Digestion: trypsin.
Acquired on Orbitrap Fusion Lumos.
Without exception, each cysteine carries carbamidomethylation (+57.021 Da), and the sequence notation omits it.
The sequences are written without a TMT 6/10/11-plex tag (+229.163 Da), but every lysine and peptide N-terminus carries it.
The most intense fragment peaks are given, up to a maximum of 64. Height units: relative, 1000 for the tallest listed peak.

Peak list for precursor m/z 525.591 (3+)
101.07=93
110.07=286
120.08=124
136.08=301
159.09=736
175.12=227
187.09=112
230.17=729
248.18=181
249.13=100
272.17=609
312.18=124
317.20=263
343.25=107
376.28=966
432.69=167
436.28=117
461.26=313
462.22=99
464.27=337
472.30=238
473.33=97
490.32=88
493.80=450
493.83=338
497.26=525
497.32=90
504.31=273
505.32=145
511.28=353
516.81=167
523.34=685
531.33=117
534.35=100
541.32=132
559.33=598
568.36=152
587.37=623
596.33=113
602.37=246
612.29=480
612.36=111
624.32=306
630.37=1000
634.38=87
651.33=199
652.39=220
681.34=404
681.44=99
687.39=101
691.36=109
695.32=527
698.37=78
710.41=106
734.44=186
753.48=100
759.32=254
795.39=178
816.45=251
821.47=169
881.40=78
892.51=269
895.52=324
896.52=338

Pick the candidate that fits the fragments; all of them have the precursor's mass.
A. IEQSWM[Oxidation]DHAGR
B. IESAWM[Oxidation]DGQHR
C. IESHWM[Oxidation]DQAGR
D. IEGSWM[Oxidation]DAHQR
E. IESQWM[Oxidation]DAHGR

Candidate B, IESAWM[Oxidation]DGQHR. Totals of matched b and y ions: 4 for A, 11 for B, 4 for C, 3 for D and 5 for E.

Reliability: 99%
Fragment annotation: 175.12 is y1 | 312.18 is y2 | 497.26 is y4 | 249.13 is y4 2+ | 612.29 is y5 | 759.32 is y6 | 343.25 is b1 | 472.30 is b2 | 559.33 is b3 | 630.37 is b4 | 816.45 is b5 | 695.32 is y6-CH4SO | 881.40 is y7-CH4SO | 541.32 is b3-H2O | 612.36 is b4-H2O | 531.33 is a3 | 602.37 is a4 | 101.07 is immonium Q | 110.07 is immonium H | 159.09 is immonium W | 230.17 is whole tag